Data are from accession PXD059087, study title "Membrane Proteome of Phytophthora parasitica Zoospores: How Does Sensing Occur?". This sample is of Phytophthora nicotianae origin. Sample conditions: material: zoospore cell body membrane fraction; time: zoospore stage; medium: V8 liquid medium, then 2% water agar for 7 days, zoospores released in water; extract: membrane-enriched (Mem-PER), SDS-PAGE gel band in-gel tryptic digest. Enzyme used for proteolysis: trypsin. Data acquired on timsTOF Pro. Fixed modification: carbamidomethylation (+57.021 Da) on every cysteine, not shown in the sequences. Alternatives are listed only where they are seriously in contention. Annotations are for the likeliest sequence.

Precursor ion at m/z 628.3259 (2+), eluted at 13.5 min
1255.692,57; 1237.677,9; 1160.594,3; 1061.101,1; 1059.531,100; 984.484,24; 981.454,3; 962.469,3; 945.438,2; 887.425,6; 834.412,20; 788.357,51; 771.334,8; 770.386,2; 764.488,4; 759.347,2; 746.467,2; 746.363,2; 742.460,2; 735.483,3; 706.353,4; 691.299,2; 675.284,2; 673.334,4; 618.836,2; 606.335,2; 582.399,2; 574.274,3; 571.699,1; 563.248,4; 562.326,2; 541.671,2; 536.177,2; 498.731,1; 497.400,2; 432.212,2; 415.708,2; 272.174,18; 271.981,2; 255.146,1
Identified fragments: 272.174 -> y2, 706.353 -> y6, 834.412 -> y7, 962.469 -> y8, 1059.531 -> y9, 770.386 -> b7, 984.484 -> b9, 255.146 -> y2-17, 945.438 -> y8-17, 673.334 -> int PQQGYV
Assignment: PVPQQGYVDPR, 0.99
PTMs: none
Elemental formula: C56H86N16O17
Share of listed intensity explained: 49%
Bond coverage: 6 of 10
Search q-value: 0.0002
Neutral mass: 1254.637 Da
Residues the ladder does not order: P1-V2, G6-Y7, V8-D9, P10-R11